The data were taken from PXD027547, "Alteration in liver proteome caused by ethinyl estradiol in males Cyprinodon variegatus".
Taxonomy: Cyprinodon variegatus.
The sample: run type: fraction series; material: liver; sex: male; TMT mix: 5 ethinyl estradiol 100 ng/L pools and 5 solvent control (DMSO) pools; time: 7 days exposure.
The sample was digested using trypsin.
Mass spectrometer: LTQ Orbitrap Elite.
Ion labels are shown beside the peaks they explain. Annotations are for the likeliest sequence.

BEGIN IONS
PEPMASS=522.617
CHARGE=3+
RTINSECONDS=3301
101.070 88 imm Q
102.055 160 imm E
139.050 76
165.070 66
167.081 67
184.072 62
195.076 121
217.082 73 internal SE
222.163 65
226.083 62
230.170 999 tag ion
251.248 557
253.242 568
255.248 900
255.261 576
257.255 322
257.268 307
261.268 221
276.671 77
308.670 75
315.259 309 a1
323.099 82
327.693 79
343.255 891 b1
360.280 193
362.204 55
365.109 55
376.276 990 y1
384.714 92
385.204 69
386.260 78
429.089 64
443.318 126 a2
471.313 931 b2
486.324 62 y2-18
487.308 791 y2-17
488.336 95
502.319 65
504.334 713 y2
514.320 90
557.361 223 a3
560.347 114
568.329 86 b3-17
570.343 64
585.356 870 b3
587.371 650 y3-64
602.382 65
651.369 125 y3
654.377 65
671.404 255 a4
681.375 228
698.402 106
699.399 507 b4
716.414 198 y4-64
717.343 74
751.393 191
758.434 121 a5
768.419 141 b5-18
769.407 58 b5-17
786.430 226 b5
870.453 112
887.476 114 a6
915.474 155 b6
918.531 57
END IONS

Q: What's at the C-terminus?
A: Lysine, K.

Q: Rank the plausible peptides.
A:
  (tmt)-LQNNSEM(ox)QK(tmt) | 0.99

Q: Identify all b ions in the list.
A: b1, b2, b3, b4, b5 and b6.